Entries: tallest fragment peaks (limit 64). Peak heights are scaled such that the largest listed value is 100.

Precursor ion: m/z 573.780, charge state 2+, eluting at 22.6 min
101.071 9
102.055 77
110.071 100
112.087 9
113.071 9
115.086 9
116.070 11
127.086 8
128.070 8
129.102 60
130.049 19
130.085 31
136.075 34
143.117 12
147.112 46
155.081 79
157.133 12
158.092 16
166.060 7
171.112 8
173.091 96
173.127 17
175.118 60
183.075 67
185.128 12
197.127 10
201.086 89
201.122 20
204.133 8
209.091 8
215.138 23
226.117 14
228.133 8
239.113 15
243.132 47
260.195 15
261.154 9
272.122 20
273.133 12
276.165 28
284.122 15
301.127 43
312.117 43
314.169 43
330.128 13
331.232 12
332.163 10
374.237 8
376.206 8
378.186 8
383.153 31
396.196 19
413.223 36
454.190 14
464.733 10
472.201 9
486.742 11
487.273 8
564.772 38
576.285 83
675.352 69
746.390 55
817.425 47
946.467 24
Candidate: EAEAAVYHTR
ID confidence: 0.99
Modifications: none
Chemical formula: C49H75N15O17
Bonds covered: 8 of 9
Protein: Pyruvate kinase (Bma-pyk-1, A0A0K0JAY7)
Explained peaks: a1 = 102.055, imm(H) = 110.071, imm(R-17) = 112.087, imm(Y) = 136.075, int. AV-28 = 143.117, y1-17 = 158.092, int. AV = 171.112, a2 = 173.091, y1 = 175.118, b2-18 = 183.075, b2 = 201.086, int. HT = 239.113, int. AEA = 272.122, int. YH-28 = 273.133, y2 = 276.165, int. YH = 301.127, b3-18 = 312.117, b3 = 330.128, b4-18 = 383.153, y3-17 = 396.196, y3 = 413.223, b5-18 = 454.190, y8-18^2 = 464.733, b5 = 472.201, p-18^2 = 564.772, y4 = 576.285, y5 = 675.352, y6 = 746.390, y7 = 817.425, y8 = 946.467

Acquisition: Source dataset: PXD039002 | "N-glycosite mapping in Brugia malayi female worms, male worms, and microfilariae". The biological material was derived from Brugia malayi. Experimental condition: material: microfilariae; time: microfilariae; treatment: PNGase F deglycosylation in 18O water; extract: total tryptic peptides (no enrichment). The peptides result from digestion with trypsin. Instrument used: Q Exactive. Fragmentation used: HCD.